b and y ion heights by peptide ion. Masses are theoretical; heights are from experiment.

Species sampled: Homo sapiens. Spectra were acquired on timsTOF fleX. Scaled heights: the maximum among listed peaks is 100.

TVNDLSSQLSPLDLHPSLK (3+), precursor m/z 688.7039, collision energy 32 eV
875.473 37 y16++
922.536 28 y8
932.494 40 y17++
958.484 33 b9
959.499 10 b18++
1019.588 100 y9
1045.516 42 b10
1106.620 49 y10

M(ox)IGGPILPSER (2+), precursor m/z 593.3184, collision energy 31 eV
472.222 35 b5
585.307 36 b6
811.467 11 y7
868.489 9 y8
925.510 100 y9
1038.594 37 y10

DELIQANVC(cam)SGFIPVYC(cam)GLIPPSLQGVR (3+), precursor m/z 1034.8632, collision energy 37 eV
853.489 63 y8
883.452 50 b8
966.573 94 y9
1043.483 100 b9
1130.515 46 b10
1136.679 48 y11
1296.709 44 y12

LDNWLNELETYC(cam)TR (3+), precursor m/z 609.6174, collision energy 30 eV
829.351 39 y6
857.380 96 y13++
885.410 100 b7
942.435 53 y7
998.494 79 b8
1071.478 65 y8

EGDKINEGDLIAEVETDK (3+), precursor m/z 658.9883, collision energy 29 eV
659.822 26 y12++
904.462 70 y8
958.411 100 b9
1017.546 15 y9
1071.495 28 b10

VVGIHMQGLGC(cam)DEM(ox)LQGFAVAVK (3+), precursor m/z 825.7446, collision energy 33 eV
772.339 53 b14++
819.472 47 y8
827.402 78 y15++
892.910 84 b16++
932.556 36 y9
935.513 55 b9
992.535 51 b10
1115.526 100 b21++
1208.634 47 y11